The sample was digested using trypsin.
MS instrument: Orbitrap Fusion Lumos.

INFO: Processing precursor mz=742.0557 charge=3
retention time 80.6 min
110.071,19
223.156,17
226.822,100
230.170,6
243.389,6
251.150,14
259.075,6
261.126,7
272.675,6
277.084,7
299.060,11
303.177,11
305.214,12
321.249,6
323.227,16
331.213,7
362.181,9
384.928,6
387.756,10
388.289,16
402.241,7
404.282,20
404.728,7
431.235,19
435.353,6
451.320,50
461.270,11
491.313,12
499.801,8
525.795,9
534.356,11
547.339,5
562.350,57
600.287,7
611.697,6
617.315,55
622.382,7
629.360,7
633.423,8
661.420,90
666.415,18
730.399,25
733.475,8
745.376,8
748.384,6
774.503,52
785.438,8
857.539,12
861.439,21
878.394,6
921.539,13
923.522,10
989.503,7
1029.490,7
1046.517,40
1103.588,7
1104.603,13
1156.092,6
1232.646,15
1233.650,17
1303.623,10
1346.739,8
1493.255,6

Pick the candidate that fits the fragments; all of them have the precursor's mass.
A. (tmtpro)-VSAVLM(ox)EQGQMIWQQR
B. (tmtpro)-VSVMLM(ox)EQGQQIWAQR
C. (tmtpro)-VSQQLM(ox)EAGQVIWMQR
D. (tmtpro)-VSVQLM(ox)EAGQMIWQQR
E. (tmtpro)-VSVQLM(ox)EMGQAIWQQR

A, peptide (tmtpro)-VSAVLM(ox)EQGQMIWQQR.

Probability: 99%
Interpreted peaks: 661.420 is b4, 562.350 is b3, 617.315 is y4, 774.503 is b5, 1046.517 is y8, 730.399 is y5, 861.439 is y6, 404.282 is b1, 431.235 is y3, 921.539 is b6, 491.313 is b2, 305.214 is whole tag, 857.539 is b6-CH4SO, 534.356 is a3, 303.177 is y2, 1303.623 is y10, 633.423 is a4, 989.503 is y7, 277.084 is int. M(ox)E, 1029.490 is y8-NH3, 600.287 is y4-NH3, 261.126 is int. LM(ox), 259.075 is int. M(ox)E-H2O